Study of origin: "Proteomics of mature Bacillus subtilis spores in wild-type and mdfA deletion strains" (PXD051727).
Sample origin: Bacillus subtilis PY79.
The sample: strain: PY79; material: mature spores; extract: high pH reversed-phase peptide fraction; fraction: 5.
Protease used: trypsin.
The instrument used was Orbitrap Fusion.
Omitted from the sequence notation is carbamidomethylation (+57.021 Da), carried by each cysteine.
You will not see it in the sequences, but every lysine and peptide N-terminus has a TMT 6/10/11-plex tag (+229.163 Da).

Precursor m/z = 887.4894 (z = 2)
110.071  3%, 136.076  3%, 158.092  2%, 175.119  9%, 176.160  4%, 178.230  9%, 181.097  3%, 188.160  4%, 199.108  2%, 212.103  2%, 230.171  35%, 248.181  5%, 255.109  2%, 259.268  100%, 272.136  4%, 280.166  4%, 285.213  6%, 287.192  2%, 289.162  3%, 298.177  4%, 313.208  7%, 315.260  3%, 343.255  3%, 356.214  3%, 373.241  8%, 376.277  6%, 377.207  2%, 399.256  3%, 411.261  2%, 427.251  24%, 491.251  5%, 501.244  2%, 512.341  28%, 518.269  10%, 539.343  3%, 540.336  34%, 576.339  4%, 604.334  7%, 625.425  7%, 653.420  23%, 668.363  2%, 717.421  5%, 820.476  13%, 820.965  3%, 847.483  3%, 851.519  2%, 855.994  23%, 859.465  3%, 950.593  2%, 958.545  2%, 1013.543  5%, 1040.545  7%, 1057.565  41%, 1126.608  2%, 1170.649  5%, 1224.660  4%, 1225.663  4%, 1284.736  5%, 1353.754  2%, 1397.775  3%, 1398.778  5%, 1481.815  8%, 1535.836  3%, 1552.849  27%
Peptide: M[+15.9949]NLIPTVIEQTNR, very high, 99%
Mods: oxidation on M1; Formula: C73[13C]4H133N20[15N]O24S; Intensity explained: 42%; Backbone bonds with an ion: 8 of 12; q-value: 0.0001; Protein: ATP-dependent Clp protease proteolytic subunit (clpP, P80244); Residues: 1-13; Measured neutral mass: 1772.964 Da; Stretches of unproven order: P5-T6, V7-E9, Q10-T11
Fragment matches:
158.09 → y1-NH3
175.12 → y1
230.17 → whole tag
272.14 → y2-NH3
289.16 → y2
377.21 → b1
427.25 → b2-CH4SO
491.25 → b2
501.24 → y4-NH3
518.27 → y4
540.34 → b3-CH4SO
576.34 → a3
604.33 → b3
653.42 → b4-CH4SO
717.42 → b4
851.52 → b6-CH4SO
859.47 → y7
950.59 → b7-CH4SO
1040.55 → y9-NH3
1057.57 → y9
1170.65 → y10
1397.78 → y12
1398.78 → y12+i